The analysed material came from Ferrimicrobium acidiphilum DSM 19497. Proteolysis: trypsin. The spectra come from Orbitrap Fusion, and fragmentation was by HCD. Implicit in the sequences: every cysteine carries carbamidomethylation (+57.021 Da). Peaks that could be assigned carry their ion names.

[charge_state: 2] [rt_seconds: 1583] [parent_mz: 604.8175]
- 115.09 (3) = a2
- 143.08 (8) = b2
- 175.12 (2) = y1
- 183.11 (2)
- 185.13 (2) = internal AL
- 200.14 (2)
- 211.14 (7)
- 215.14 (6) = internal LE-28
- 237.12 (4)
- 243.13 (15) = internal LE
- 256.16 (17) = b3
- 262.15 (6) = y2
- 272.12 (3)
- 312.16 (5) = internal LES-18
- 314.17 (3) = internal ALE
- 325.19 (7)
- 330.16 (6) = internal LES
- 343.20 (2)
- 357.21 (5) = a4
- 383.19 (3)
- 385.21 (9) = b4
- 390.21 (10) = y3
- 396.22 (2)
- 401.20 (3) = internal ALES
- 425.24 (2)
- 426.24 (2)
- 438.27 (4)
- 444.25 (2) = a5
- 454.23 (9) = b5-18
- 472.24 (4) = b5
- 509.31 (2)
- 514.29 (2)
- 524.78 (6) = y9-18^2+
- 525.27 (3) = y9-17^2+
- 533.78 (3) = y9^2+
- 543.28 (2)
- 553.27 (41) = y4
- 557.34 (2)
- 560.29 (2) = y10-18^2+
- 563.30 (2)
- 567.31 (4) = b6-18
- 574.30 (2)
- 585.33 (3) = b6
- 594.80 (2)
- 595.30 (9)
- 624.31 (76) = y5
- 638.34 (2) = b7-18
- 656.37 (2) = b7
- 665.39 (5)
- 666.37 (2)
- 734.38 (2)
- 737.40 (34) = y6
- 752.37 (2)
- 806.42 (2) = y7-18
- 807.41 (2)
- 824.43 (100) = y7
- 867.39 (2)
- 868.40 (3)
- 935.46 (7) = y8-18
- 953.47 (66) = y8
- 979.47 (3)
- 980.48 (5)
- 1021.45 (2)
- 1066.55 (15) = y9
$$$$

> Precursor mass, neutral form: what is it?
The expression (m/z − 1.00728) × 2 evaluates to 1207.620 Da.

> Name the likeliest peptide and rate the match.
AALESIAYQSR (0.99)

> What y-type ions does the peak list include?
y1, y2, y3, y4, y5, y6, y7, y8 and y9.